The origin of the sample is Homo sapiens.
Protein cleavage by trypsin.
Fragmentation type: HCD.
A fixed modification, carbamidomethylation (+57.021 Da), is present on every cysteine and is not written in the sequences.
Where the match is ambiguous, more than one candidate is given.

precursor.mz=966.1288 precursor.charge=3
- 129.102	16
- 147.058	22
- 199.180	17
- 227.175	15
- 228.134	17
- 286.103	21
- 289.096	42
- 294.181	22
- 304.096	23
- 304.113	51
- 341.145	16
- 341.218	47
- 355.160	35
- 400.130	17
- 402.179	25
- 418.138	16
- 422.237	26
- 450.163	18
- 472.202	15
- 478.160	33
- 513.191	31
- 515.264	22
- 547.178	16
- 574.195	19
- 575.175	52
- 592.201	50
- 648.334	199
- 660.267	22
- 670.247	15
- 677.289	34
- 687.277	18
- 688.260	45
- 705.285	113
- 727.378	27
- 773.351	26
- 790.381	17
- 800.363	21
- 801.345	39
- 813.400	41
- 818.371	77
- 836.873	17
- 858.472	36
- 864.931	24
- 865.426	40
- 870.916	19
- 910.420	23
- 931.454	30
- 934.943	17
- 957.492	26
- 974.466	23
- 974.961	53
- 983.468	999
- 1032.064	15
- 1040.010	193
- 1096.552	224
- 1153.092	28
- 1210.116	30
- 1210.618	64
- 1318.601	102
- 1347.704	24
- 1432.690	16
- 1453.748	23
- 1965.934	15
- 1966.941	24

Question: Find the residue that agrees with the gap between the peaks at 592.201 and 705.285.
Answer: The spacing of 113.084 matches leucine or isoleucine (L/I), whose residue mass is 113.084.

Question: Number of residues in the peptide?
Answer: Residues: 24.

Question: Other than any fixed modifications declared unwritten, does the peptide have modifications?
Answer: Affirmative: carbamylation on the N-terminus.

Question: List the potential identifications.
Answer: (carb)-SSEMNILIPQDGDYREFPIPEQFK [0.99]

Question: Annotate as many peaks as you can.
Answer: 129.10 y1-H2O, 199.18 int. IL-CO, 227.18 int. IL, 228.13 int. NI, 294.18 y2, 341.15 int. PQD, 341.22 int. NIL, 355.16 int. PEQ, 422.24 y3, 450.16 a4, 478.16 b4, 513.19 int. PQDGD, 574.20 b5-H2O, 575.18 b5-NH3, 592.20 b5, 648.33 y5, 677.29 a6, 687.28 b6-H2O, 688.26 b6-NH3, 705.29 b6, 727.38 y11++, 800.36 b7-H2O, 801.35 b7-NH3, 813.40 y13++, 818.37 b7, 858.47 y7, 870.92 y14++, 931.45 b8, 934.94 y15++, 974.47 y16-H2O++, 974.96 y16-NH3++, 983.47 y16++, 1040.01 y17++, 1096.55 y18++, 1153.09 y19++, 1210.12 y20++, 1210.62 y20++ M+1, 1453.75 y11, 1965.93 y16, 1966.94 y16 M+1

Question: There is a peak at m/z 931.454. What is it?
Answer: It is b8 at m/z 931.454: the first 8 residues (SSEMNILI), charge 1+.

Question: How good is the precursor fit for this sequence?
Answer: The calculated m/z comes out at 966.1322, for an error of -3.6 ppm.

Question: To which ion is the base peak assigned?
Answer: m/z 983.468: y16++, the last 16 residues (PQDGDYREFPIPEQFK), charge 2+.

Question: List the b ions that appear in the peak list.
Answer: b4, b5, b6, b7 and b8.